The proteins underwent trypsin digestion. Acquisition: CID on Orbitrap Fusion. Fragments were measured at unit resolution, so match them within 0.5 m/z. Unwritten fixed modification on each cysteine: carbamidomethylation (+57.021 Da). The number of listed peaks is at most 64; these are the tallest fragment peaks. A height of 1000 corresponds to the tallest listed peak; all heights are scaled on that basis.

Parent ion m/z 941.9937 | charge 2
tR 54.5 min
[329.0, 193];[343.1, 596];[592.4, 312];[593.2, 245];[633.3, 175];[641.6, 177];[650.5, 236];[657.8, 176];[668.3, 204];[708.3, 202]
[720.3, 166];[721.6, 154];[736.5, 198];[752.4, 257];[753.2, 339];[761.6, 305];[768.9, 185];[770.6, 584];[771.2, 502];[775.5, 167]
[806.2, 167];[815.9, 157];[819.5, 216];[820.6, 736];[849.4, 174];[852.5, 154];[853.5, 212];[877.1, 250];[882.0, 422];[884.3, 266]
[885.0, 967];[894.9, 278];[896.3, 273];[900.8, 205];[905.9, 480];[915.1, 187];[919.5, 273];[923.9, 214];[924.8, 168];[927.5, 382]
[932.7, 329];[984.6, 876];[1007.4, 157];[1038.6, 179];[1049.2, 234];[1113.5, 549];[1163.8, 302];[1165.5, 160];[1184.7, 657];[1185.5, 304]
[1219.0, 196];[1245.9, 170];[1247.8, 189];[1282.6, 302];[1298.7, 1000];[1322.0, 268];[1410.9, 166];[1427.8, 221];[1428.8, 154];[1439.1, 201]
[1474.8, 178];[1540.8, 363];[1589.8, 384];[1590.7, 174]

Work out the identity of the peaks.
- 343.1: b3
- 592.4: y5
- 720.3: y6
- 752.4: b7-18
- 771.2: y13^2+
- 820.6: y14^2+
- 885.0: y15^2+
- 932.7: p-18^2+
- 984.6: y8
- 1113.5: y9
- 1184.7: y10
- 1185.5: y10 isotope
- 1298.7: y11
- 1427.8: y12
- 1428.8: y12 isotope
- 1540.8: y13
- 1589.8: b14
- 1590.7: b14 isotope

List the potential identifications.
DQVLENAETYKAQVFK (confidence 0.99)

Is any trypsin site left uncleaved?
1, C-terminal to K11.